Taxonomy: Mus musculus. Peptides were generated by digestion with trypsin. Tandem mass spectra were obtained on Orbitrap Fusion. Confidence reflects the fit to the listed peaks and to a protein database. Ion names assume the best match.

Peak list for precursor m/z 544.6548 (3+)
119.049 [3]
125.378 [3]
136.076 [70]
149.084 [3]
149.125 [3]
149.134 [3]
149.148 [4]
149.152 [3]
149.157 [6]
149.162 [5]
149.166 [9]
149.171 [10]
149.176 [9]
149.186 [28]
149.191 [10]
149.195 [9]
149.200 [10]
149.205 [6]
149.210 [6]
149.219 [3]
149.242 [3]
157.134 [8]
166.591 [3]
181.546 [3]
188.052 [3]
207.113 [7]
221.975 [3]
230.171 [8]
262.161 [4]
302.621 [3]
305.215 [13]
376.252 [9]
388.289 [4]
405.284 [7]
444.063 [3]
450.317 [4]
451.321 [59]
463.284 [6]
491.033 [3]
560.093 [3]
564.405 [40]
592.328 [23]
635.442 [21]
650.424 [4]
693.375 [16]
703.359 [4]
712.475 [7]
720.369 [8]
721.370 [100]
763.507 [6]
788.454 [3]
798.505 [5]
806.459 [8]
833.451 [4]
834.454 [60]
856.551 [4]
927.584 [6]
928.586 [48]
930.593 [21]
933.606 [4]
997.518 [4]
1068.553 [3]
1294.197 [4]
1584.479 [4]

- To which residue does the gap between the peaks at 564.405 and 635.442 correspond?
  The peaks are 71.037 apart, matching alanine (A) with residue mass 71.037.

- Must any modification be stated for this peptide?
  Yes, specifically a TMTpro tag on the N-terminus and a TMTpro tag on K9.

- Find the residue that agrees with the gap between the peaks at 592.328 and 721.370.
  Observed 129.042, residue mass 129.043, matched to glutamate (E).

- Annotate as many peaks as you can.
  y1 = 451.32 | y2 = 564.41 | y3 = 635.44 | y4 = 798.51 | b2 = 463.28 | b3 = 592.33 | b4 = 721.37 | b5 = 834.45 | b6 = 997.52 | b7 = 1068.55 | b4-H2O = 703.36 | a4 = 693.38 | a5 = 806.46 | Imm-Y = 136.08 | whole tag = 305.22

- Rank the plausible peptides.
  (+304.21)-GTEELYAIK(+304.21)
Conf.: very strong, 99%
Other candidates: nothing close

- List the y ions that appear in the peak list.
  y1, y2, y3 and y4.

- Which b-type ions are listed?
  b2, b3, b4, b5, b6 and b7.